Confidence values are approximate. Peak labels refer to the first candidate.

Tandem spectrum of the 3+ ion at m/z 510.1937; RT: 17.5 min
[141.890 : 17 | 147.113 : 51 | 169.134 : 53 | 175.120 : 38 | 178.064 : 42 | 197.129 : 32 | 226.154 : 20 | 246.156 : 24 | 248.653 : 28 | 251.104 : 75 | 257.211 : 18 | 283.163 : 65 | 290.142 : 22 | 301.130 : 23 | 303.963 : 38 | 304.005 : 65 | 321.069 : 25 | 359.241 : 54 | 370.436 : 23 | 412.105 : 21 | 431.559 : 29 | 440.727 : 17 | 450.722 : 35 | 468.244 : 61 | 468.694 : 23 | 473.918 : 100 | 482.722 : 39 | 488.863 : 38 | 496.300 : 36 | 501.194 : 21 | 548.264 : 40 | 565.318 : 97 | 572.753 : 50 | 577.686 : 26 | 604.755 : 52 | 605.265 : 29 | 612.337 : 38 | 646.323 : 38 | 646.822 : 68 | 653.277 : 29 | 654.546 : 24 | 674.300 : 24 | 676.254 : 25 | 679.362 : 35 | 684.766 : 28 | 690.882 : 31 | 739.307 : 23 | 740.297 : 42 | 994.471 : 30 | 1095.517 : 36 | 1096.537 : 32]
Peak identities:
y1+: 147.113
y8++: 482.722
y10++: 604.755
y11++: 684.766
b2+: 321.069
b9++: 577.686
y8-CH4SO++: 450.722
y10-CH4SO++: 572.753
y11-NH3++: 676.254
p-CH4SO+++: 488.863
Sequence: C[Carbamidomethyl]C[Carbamidomethyl]EDGM[Oxidation]RDNPMK (fair, 75%); alternatively C[Carbamidomethyl]C[Carbamidomethyl]EDGMRDNPM[Oxidation]K (speculative, 15%)
Measured neutral mass: 1527.559 Da

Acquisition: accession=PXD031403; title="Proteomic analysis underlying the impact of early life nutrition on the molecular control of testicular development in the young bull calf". organism=Bos taurus. Recorded for this sample: material: testes parenchyma. For digestion, trypsin was used. Mass spectrometer Q Exactive, fragmentation HCD.